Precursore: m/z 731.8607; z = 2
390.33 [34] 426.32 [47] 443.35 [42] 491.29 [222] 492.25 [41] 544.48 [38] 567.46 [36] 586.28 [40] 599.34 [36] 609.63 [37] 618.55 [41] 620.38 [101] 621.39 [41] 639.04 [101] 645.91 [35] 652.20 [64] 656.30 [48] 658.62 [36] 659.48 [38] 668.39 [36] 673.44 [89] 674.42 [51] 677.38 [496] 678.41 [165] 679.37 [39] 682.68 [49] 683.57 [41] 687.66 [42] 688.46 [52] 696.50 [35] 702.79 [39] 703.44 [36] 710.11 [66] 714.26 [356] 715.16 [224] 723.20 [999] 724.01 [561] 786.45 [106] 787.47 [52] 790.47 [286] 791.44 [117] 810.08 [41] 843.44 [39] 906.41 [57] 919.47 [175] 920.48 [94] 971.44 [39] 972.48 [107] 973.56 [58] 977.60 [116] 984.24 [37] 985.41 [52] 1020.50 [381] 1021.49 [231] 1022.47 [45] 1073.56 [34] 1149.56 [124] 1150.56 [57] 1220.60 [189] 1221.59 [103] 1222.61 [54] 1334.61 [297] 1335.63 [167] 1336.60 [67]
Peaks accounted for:
723.20  precursor-H2O^2
677.38  y6
1020.50  y9
1334.61  y12
790.47  y7
1021.49  y9 isotope
491.29  y4
1220.60  y11
919.47  y8
1335.63  y12 isotope
678.41  y6 isotope
1149.56  y10
791.44  y7 isotope
972.48  b9
786.45  b7
1221.59  y11 isotope
620.38  y5
920.48  y8 isotope
673.44  b6
973.56  b9 isotope
1150.56  y10 isotope
787.47  b7 isotope
674.42  b6 isotope
656.30  b6-NH3
426.32  b4-NH3
443.35  b4
621.39  y5 isotope
492.25  y4 isotope
843.44  b8
390.33  y3
1073.56  b10
Suggested sequence: KNAETELGETSQR
Match confidence: 0.99
Close rivals: -
Calculated mass: 1461.7059 Da
Error: +0.6 ppm
Share of listed intensity explained: 66%
Bonds covered: 10 of 12
Taxon: Magallana gigas
Order not shown by the fragments: S11-R13

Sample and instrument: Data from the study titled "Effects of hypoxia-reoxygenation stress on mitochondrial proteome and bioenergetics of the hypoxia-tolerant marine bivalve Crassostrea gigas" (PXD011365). The biological source of the sample is Magallana gigas. The sample: material: gill mitochondria; extract: phosphoprotein-enriched mitochondrial proteins. Protease used: trypsin. Fragment tolerance: 0.5 m/z.